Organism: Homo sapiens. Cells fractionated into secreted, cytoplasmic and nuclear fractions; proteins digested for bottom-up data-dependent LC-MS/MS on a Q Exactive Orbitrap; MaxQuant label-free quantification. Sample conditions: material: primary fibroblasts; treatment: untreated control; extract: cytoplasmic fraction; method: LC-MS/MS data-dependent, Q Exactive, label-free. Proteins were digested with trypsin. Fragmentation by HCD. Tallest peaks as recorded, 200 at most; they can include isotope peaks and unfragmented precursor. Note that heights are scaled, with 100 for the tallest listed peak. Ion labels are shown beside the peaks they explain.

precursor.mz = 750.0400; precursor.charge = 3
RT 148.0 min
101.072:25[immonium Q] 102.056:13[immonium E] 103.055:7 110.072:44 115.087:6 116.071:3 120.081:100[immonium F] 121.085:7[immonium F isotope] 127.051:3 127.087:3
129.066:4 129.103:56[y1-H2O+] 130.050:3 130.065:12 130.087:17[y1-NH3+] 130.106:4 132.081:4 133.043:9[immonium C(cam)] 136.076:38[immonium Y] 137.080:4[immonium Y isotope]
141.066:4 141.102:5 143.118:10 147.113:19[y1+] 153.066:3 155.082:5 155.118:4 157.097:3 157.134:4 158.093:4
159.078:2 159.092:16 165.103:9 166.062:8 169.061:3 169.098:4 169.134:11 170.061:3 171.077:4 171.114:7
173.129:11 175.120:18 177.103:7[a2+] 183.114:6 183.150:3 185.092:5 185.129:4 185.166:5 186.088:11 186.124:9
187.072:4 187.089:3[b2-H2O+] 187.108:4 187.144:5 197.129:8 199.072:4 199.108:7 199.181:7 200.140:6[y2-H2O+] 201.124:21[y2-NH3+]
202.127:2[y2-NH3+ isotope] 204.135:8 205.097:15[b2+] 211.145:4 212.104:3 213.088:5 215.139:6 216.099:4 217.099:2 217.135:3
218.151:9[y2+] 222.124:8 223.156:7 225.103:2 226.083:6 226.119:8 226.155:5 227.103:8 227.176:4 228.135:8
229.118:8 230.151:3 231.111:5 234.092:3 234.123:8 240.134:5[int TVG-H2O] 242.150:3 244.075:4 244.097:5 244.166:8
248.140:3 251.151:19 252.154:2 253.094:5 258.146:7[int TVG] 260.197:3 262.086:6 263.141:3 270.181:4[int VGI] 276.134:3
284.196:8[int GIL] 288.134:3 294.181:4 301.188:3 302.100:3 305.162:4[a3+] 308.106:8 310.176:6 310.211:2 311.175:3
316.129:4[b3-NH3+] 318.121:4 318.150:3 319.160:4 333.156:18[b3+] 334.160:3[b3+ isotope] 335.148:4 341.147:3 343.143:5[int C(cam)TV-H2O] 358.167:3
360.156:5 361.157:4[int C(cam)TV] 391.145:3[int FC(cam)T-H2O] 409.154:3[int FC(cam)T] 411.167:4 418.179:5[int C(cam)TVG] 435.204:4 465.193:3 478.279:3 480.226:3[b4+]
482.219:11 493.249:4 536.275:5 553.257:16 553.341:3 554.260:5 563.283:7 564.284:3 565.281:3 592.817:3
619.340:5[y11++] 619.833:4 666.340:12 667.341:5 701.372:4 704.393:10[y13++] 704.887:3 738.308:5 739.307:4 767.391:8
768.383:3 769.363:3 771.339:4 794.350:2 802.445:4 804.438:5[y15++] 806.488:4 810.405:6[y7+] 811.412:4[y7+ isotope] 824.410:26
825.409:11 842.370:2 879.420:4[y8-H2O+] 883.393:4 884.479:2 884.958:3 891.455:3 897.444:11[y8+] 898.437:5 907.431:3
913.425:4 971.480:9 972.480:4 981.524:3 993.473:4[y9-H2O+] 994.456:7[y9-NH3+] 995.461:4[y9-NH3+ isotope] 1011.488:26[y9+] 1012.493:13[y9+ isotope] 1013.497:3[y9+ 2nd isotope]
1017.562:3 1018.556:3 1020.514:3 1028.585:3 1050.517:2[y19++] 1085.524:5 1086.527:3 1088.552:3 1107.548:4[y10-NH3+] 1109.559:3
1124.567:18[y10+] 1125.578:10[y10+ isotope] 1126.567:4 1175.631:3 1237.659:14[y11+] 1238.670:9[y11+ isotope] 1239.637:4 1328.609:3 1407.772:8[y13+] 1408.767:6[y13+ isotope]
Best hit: FGQFC(cam)TVGILINSGSRYEAK selected as M+1
Est. probability: 0.55
Close rivals: FGQ(deam)FC(cam)TVGILINSGSRYEAK, 0.35
Source protein: Mitochondrial-processing peptidase subunit alpha (PMPCA, Q10713)
Residues: 84-103
Taxon: Homo sapiens
Observed mass: 2247.098 Da (M+1 peak)